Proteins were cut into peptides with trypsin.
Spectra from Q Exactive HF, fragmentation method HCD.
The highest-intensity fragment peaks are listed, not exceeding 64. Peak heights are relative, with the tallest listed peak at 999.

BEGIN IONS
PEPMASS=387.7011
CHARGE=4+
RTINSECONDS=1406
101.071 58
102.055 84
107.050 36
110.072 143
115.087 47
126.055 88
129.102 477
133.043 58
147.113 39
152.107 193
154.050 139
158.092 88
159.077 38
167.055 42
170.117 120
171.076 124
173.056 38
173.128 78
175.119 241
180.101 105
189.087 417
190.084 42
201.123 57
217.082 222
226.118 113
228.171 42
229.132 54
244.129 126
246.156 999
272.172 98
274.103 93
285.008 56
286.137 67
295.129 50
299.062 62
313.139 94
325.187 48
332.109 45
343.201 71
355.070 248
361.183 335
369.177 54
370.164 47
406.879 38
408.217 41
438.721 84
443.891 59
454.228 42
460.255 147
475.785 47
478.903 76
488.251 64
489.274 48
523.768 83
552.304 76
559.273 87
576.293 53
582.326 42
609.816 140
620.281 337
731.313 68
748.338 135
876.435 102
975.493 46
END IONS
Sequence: LSEDKVKQC(cam)VDAR (secure)
Modified residues: carbamidomethylation on C9
Formula: C63H110N20O23S
Precursor mass error: -1.3 ppm
Bonds covered: 12 of 12
Observed mass: 1546.775 Da
Stretches of unproven order: none
Assignments: immonium Q at 101.071 | immonium E at 102.055 | immonium C(cam) at 133.043 | y1-NH3+ at 158.092 | a2+ at 173.128 | y1+ at 175.119 | SE-CO internal at 189.087 | b2+ at 201.123 | SE internal at 217.082 | KV internal at 228.171 | y2-NH3+ at 229.132 | DK internal at 244.129 | y2+ at 246.156 | VDA internal at 286.137 | SED internal at 332.109 | y3+ at 361.183 | y10+++ at 406.879 | y7++ at 438.721 | y4+ at 460.255 | y12+++ at 478.903 | y8++ at 488.251 | y9++ at 552.304 | y10++ at 609.816 | y5+ at 620.281 | y6-NH3+ at 731.313 | y6+ at 748.338 | y7+ at 876.435